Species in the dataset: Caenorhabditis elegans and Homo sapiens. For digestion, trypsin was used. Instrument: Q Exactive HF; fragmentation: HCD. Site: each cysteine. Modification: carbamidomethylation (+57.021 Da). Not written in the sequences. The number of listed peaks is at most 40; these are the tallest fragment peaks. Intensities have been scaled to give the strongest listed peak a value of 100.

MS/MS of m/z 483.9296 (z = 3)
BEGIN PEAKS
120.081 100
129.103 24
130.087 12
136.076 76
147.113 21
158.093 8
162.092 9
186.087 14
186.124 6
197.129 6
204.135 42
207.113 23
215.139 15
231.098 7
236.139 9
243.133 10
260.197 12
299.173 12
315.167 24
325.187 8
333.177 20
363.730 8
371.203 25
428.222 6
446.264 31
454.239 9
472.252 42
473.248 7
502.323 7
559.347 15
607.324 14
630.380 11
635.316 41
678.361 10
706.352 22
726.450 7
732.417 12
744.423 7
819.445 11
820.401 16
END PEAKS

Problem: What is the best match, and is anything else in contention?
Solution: RVDTYANALLEGK
Conf.: 99%

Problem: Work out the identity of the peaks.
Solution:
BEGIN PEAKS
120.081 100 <b2-NH3^2+>
129.103 24 <y1-H2O>
130.087 12 <y1-NH3>
136.076 76 <imm Y>
147.113 21 <y1>
158.093 8 <int. AN-CO>
162.092 9 <n/a>
186.087 14 <int. AN>
186.124 6 <y2-H2O>
197.129 6 <n/a>
204.135 42 <y2>
207.113 23 <n/a>
215.139 15 <int. LE-CO>
231.098 7 <n/a>
236.139 9 <n/a>
243.133 10 <int. LE>
260.197 12 <n/a>
299.173 12 <int. NAL>
315.167 24 <y3-H2O>
325.187 8 <n/a>
333.177 20 <y3>
363.730 8 <n/a>
371.203 25 <b3>
428.222 6 <n/a>
446.264 31 <y4>
454.239 9 <b4-H2O>
472.252 42 <b4>
473.248 7 <n/a>
502.323 7 <n/a>
559.347 15 <y5>
607.324 14 <a5>
630.380 11 <y6>
635.316 41 <b5>
678.361 10 <a6>
706.352 22 <b6>
726.450 7 <n/a>
732.417 12 <n/a>
744.423 7 <y7>
819.445 11 <n/a>
820.401 16 <b7>
END PEAKS

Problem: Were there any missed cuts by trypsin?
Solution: Number missed: 1, directly after R1.

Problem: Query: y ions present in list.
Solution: y1, y2, y3, y4, y5, y6 and y7.

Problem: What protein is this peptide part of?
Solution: KASH (Klarsicht/ANC-1/Syne Homology) Domain Protein (kdp-1, Q95PZ1, Caenorhabditis elegans), residues 82 to 94.

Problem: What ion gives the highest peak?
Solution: The peak at m/z 120.081 comes from b2-NH3^2+, that is, the first 2 residues (RV), charge 2+ after loss of ammonia.